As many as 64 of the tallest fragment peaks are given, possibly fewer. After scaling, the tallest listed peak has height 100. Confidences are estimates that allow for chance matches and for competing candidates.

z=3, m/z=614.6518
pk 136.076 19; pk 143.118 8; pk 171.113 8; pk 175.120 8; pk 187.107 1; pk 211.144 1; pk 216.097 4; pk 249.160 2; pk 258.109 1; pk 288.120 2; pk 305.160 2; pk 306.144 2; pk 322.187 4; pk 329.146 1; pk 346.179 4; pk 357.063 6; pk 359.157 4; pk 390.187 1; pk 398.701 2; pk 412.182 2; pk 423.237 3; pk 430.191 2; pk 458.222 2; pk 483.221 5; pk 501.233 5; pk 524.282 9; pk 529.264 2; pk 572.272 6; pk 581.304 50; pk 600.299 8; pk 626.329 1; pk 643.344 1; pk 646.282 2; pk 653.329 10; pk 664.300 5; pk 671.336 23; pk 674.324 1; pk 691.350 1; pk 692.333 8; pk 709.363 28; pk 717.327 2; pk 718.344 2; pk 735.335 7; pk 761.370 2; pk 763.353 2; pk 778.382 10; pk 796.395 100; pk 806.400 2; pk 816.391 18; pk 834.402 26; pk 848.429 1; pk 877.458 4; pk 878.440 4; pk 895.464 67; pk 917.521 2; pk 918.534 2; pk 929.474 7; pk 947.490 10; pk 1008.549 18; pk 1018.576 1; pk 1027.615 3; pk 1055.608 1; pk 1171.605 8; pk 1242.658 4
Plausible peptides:
1. VATGEAAAYIVSQGTTFR | 0.99
Molecular formula: C81H128N22O27; Error: +0.9 ppm; Intensity explained: 89%; Order not shown by the fragments: V1-A2, T3-E5
Annotation: 175.120 y1, 322.187 y2, 423.237 y3, 524.282 y4, 581.304 y5, 709.363 y6, 796.395 y7, 398.701 y7^2+, 895.464 y8, 1008.549 y9, 1171.605 y10, 1242.658 y11, 171.113 b2, 458.222 b5, 529.264 b6, 600.299 b7, 671.336 b8, 834.402 b9, 947.490 b10, 305.160 y2-NH3, 691.350 y6-H2O, 692.333 y6-NH3, 346.179 y6-H2O^2+, 778.382 y7-H2O, 390.187 y7-NH3^2+, 877.458 y8-H2O, 878.440 y8-NH3, 653.329 b8-H2O, 816.391 b9-H2O, 929.474 b10-H2O, 143.118 a2, 643.344 a8, 806.400 a9, 187.107 internal VS, 216.097 internal SQ, 258.109 internal GEA, 288.120 internal TGE, 306.144 internal AAY, 329.146 internal GEAA, 359.157 internal ATGE, 136.076 immonium Y

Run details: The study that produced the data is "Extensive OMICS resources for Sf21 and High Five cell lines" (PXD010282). Species listed for the study: Spodoptera frugiperda and Trichoplusia ni. Experimental condition: strain: High Five; material: cells; extract: tryptic peptides, high pH reversed-phase prefractionated; method: MaxQuant Andromeda peak list, HCD FTMS. The protease used was trypsin. Multiply charged fragments may be listed at their singly charged m/z, since the data were charge-deconvoluted.